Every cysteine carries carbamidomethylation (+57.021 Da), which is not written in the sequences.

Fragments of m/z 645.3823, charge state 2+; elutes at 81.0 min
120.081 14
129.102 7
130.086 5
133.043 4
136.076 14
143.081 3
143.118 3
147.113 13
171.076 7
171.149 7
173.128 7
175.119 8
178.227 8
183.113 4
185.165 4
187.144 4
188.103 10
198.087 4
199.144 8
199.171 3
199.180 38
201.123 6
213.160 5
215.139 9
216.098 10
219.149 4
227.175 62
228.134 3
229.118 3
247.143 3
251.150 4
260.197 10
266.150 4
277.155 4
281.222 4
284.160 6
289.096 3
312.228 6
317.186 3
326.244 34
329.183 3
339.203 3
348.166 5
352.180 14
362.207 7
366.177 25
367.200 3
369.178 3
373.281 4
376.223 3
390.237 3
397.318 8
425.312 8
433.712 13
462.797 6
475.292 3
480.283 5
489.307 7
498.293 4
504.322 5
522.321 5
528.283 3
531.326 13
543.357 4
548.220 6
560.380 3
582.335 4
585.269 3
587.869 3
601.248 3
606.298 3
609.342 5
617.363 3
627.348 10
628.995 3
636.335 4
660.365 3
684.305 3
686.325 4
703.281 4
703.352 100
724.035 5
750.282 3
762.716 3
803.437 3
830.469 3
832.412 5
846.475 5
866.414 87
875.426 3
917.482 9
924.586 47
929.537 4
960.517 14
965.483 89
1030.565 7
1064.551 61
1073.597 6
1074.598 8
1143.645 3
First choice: DLHPQIVNLLK
Confidence: 0.99
Elemental formula: C59H100N16O16 | Calculated mass: 1288.7503 Da | Share of listed intensity explained: 16% | Cleavages seen: 7 of 10 | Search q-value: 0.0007 | Neutral mass: 1288.750 Da | Peptide ends: one end was not made by the enzyme
Ions assigned: {"129.102": "y1-H2O+", "130.086": "y1-NH3+", "147.113": "y1+", "201.123": "a2+", "229.118": "b2+", "260.197": "y2+", "348.166": "b3-H2O+", "366.177": "b3+", "373.281": "y3+", "462.797": "y8++", "531.326": "y9++", "587.869": "y10++", "803.437": "b7+", "917.482": "b8+", "924.586": "y8+", "1030.565": "b9+", "1143.645": "b10+"}

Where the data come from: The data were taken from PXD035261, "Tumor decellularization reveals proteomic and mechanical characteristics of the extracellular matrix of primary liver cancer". Origin (species): Homo sapiens. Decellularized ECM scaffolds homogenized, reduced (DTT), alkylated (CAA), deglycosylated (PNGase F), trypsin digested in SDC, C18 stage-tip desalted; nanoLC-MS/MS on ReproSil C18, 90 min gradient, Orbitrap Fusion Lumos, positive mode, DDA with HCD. Proteolysis was carried out with trypsin. Acquired on Orbitrap Fusion Lumos with HCD.